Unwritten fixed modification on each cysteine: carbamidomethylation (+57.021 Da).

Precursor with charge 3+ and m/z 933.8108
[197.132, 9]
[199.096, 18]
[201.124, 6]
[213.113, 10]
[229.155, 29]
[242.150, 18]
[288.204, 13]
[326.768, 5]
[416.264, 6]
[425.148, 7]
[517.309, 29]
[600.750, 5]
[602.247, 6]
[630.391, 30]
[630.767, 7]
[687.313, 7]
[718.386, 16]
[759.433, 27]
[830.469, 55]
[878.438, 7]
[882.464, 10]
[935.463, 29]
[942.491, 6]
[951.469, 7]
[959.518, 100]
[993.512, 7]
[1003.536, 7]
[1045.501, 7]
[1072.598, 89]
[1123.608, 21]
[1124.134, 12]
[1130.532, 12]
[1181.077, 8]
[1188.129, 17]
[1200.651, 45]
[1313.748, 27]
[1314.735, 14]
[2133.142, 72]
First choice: YNM(+15.99)EIENLNTIILQLEAELTQLR and a sodium ion in place of a proton (+21.982 Da), position not fixed by the fragments (high)
Neutral mass: 2798.411 Da
Ions assigned:
mz,ion
959.518,y8
1072.598,y9
2133.142,y18
830.469,y7
1200.651,y10
630.391,y5
517.309,y4
1313.748,y11
759.433,y6
1123.608,y19++
242.150,internal LQ
1188.129,y20++
288.204,y2
425.148,b3
942.491,y8-NH3
416.264,y3

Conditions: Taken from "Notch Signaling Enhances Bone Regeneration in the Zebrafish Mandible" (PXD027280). Sampled organism(s): Danio rerio. Homogenized mandible tissue protein (200 µg) digested by FASP with LysC and trypsin, C18 desalted; nanoUPLC 180 min reversed-phase gradient on Q Exactive HF, positive ESI, Top15 data-dependent HCD. Conditions of this sample: material: regenerating mandible tissue. Proteolysis: trypsin. Mass spectrometer: Q Exactive HF. These are deconvoluted peaks, so an ion of higher charge, the precursor included, can appear at its 1+ m/z.